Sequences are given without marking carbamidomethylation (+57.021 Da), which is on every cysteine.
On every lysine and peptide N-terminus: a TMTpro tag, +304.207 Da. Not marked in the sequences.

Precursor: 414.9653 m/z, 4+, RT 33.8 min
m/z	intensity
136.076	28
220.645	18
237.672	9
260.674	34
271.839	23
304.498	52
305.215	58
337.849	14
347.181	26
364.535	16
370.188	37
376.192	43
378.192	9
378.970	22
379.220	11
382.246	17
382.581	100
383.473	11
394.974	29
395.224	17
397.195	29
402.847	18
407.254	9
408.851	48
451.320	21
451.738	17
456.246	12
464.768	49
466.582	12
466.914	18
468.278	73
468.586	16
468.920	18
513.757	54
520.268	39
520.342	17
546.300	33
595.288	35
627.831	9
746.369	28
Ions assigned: 136.08 [immonium Y], 260.67 [y2-H3PO4²⁺], 304.50 [y4³⁺], 305.22 [tag ion], 347.18 [b5³⁺], 378.19 [y3²⁺], 397.20 [y6³⁺], 402.85 [b6³⁺], 407.25 [y4-H3PO4²⁺], 451.32 [y1], 451.74 [b4²⁺], 456.25 [y4²⁺], 464.77 [y5-H3PO4²⁺], 468.28 [b1], 513.76 [y5²⁺], 520.27 [b5²⁺], 520.34 [y2-H3PO4], 546.30 [y6-H3PO4²⁺], 595.29 [y6²⁺], 746.37 [b3]
Peptide: YYDRHS(+79.97)K (0.99)
Molecular formula: C59[13C]14H112N15[15N]4O22P; Intensity explained: 57%; Bonds covered: 6 of 6; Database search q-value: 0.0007; Protein match: RNA helicase (PF3D7_1030100, Q8IJA4); Protein's organism: Plasmodium falciparum; Residues the ladder does not order: none

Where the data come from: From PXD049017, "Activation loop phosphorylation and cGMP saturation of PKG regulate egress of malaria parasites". Biological source: Plasmodium falciparum 3D7. Conditions of this sample: strain: 3D7; material: schizonts; treatment: compound 2 for 2 h then washout for 15 min; extract: phosphopeptides (SMOAC TiO2 and Fe-NTA), high pH reversed-phase fraction; tmt mix: PKG-GFP control, pkg T695A and pkg T695E lines (rapamycin treated), 3 biological x 2 technical replicates; fraction: 4. Cleavage enzyme: trypsin. Instrument: Orbitrap Eclipse; fragmentation: CID.